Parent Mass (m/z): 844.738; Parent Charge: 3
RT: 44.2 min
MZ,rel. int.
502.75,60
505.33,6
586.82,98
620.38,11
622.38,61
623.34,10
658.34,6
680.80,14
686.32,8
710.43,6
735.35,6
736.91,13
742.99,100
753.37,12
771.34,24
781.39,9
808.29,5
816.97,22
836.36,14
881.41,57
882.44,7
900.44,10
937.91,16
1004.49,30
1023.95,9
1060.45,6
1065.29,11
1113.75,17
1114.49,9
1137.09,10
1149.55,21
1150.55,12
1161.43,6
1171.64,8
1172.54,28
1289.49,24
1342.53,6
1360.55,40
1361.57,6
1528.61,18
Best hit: STAPETAIEC(cam)TQAPAPASEDEK(tmt)
Match probability: 0.99
Molecular formula: C102[13C]4H171N26[15N]O42S | Backbone bonds with an ion: 13 of 21 | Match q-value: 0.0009 | From protein: Chromodomain-helicase-DNA-binding protein 4 (CHD4, Q14839) | Residues: 1585-1606 | Protein's organism: Homo sapiens | Measured neutral mass: 2531.192 Da
What each peak is: y7^2 502.75; y2 505.33; y9^2 586.82; y3 620.38; y10^2 622.38; b7 658.34; b13^2 680.80; y11^2 686.32; y12^2 736.91; b8-18 753.37; b8 771.34; y13^2 816.97; y5 836.36; y14^2 881.41; b9 900.44; y15^2 937.91; y7 1004.49; y17^2 1023.95; b10 1060.45; y19^2 1137.09; b11 1161.43; y9 1172.54; b12 1289.49; b13-18 1342.53; b13 1360.55; b13 isotope 1361.57; b15 1528.61

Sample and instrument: Species of origin: Homo sapiens. Sample details: run type: fraction series; strain: Jurkat; material: cells; health: T-cell acute lymphoblastic leukemia cell line; time: 4 hours; tmt channels: vehicle (DMSO) x3, ALV1 1 µM, ALV2 1 µM; fraction: 1. Digestion of the proteins employed trypsin. Instrument: Orbitrap Fusion Lumos (fragmentation by CID). Fragment m/z values are accurate only to about 0.5.